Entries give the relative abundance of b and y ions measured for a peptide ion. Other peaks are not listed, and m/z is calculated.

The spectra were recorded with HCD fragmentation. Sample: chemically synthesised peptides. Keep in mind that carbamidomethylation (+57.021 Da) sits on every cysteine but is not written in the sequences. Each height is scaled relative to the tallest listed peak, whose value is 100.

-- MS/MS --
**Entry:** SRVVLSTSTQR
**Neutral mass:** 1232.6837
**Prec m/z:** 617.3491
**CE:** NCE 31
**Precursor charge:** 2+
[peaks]
175.119 <62> y1
244.140 <38> b2
303.178 <4> y2
343.209 <7> b3
372.224 <5> b7 2+
442.277 <13> b4
491.257 <14> y4
555.361 <23> b5
573.833 <6> y10 2+
592.305 <16> y5
642.393 <12> b6
679.337 <67> y6
743.441 <24> b7
792.421 <71> y7
830.473 <19> b8
891.489 <63> y8
931.521 <31> b9
990.558 <100> y9
1059.579 <32> b10

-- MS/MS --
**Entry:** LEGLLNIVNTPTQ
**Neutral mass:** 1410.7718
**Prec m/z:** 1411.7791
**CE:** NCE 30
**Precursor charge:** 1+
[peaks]
147.076 <13> y1
300.155 <46> b3
345.177 <100> y3
413.239 <31> b4
446.225 <26> y4
526.324 <26> b5
640.366 <77> b6
753.451 <78> b7
852.519 <28> b8

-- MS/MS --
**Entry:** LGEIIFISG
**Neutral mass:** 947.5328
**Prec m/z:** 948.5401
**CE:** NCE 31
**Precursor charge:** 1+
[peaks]
163.071 <2> y2
171.113 <8> b2
276.155 <4> y3
300.155 <100> b3
413.239 <90> b4
423.224 <4> y4
526.324 <26> b5
536.308 <3> y5
673.392 <39> b6
786.476 <3> b7

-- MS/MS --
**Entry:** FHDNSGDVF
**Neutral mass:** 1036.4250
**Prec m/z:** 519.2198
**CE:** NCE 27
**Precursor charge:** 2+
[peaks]
166.086 <84> y1
265.155 <9> y2
285.135 <7> b2
387.146 <9> b7 2+
400.162 <3> b3
436.680 <2> b8 2+
514.204 <3> b4
601.237 <3> b5
658.258 <4> b6
773.285 <100> b7
872.353 <66> b8